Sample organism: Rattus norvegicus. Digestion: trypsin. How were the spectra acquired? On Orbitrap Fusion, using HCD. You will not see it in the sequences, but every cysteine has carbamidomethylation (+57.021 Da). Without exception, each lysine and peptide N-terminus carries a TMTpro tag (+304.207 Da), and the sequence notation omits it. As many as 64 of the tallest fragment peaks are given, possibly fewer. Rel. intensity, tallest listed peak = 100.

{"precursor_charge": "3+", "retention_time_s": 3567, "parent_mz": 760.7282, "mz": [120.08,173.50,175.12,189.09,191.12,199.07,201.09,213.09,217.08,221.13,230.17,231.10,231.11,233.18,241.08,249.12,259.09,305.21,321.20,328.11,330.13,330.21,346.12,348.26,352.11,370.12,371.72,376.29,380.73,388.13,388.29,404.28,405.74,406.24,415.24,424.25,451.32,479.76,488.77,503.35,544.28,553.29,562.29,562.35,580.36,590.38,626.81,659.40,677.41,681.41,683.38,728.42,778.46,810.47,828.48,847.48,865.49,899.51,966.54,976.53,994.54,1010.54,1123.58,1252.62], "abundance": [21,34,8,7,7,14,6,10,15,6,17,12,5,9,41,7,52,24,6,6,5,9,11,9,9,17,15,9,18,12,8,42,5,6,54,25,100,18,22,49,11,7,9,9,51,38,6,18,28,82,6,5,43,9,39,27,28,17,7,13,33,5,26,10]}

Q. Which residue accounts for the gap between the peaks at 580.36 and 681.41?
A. A difference of 101.05 is observed; it matches threonine (T), residue mass 101.05.

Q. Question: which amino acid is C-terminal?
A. K, lysine.

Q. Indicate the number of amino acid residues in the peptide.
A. A total of 15 residues.

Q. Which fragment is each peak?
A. 120.08 -> Imm-F, 189.09 -> internal ST, 199.07 -> internal SE-H2O, 201.09 -> internal EA, 213.09 -> internal TE-H2O, 217.08 -> internal SE, 221.13 -> internal FT-CO, 231.10 -> internal TE, 231.11 -> internal FT-H2O, 241.08 -> internal EE-H2O, 249.12 -> internal FT, 259.09 -> internal EE, 305.21 -> tag ion, 328.11 -> internal SEE-H2O, 330.13 -> internal EEA, 346.12 -> internal SEE, 370.12 -> internal EEE-H2O, 376.29 -> a1, 388.13 -> internal EEE, 404.28 -> b1, 405.74 -> y4-H2O++, 451.32 -> y1, 503.35 -> b2, 562.35 -> y2-H2O, 580.36 -> y2, 590.38 -> b3, 659.40 -> b4-H2O, 677.41 -> b4, 681.41 -> y3, 778.46 -> b5, 810.47 -> y4-H2O, 828.48 -> y4, 847.48 -> b6-H2O, 865.49 -> b6, 899.51 -> y5, 966.54 -> a7, 976.53 -> b7-H2O, 994.54 -> b7, 1010.54 -> y6-H2O, 1123.58 -> b8, 1252.62 -> b9

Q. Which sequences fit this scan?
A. VVSSTSEEEEAFTEK, 0.99